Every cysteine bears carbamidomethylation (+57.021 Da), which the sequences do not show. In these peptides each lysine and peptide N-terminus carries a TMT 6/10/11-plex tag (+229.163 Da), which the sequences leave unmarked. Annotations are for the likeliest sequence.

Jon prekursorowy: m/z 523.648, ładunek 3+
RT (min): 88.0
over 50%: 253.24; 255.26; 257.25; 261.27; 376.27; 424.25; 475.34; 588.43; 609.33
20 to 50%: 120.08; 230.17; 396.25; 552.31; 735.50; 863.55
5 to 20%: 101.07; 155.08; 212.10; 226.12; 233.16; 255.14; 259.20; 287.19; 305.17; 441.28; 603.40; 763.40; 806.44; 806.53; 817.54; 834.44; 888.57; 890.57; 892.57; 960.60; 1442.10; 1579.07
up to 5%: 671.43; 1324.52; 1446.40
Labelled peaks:
376.27  y1
475.34  y2
588.43  y3
735.50  y4
806.53  y5
863.55  y6
960.60  y7
287.19  b1
424.25  b2
552.31  b3
609.33  b4
305.17  b4^2
763.40  b6
834.44  b7
259.20  a1
396.25  a2
806.44  a7
155.08  int(GP)
212.10  int(GPG)
226.12  int(PGA)
101.07  immonium Q
120.08  immonium F
230.17  whole tag
ID: GHQGPGAFLVK - 0.99
Chemical formula: C67[13C]8H119N17[15N]2O17; Share of listed intensity explained: 67%; Bond coverage: 10 of 10; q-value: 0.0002; From protein: Leucyl aminopeptidase (MGAL_10B063438, A0A8B6EFR5); Taxon: Mytilus galloprovincialis; Measured neutral mass: 1567.922 Da; Residues the ladder does not order: none

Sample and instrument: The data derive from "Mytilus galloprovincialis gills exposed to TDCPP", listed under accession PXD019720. Source species: Mytilus galloprovincialis. Recorded for this sample: run type: fraction series; material: gills; mixed conditions: control, solvent control (acetone) and TDCPP 10 µg/L at 7 and 28 days; extract: high pH reversed-phase peptide fraction; fraction: fraction 7. For digestion, trypsin was used. Source instrument: LTQ Orbitrap Elite.